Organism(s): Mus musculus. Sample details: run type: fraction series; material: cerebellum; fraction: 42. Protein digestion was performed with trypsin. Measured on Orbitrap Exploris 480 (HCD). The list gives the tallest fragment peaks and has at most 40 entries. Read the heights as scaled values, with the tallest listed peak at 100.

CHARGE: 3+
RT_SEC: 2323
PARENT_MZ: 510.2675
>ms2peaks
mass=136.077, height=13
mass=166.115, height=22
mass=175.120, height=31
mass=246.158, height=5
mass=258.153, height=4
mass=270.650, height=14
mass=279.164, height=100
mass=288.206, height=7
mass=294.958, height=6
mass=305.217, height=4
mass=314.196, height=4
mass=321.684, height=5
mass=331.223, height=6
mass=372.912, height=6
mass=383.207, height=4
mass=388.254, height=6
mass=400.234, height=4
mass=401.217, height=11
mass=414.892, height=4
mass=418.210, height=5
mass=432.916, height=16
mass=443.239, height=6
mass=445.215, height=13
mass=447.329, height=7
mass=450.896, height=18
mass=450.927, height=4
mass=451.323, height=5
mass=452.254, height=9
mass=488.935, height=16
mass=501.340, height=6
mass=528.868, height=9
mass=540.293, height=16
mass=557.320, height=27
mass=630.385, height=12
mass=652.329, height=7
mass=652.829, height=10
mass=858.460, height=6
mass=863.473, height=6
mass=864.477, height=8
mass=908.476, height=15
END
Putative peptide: [TMTpro]-M[Oxidation]IEYDPERR (near certain)
Bonds covered: 5 of 8; Organism: Mus musculus
What each peak is: 136.077: immonium Y, 166.115: y2++, 175.120: y1+, 270.650: y4-NH3++, 279.164: y4++, 305.217: whole tag, 314.196: y2-NH3+, 331.223: y2+, 383.207: int(PER), 418.210: y6++, 443.239: y3-NH3+, 452.254: b1+, 488.935: precursor-CH4SO+++, 501.340: b2-CH4SO+, 540.293: y4-NH3+, 557.320: y4+, 630.385: b3-CH4SO+, 908.476: b5-CH4SO+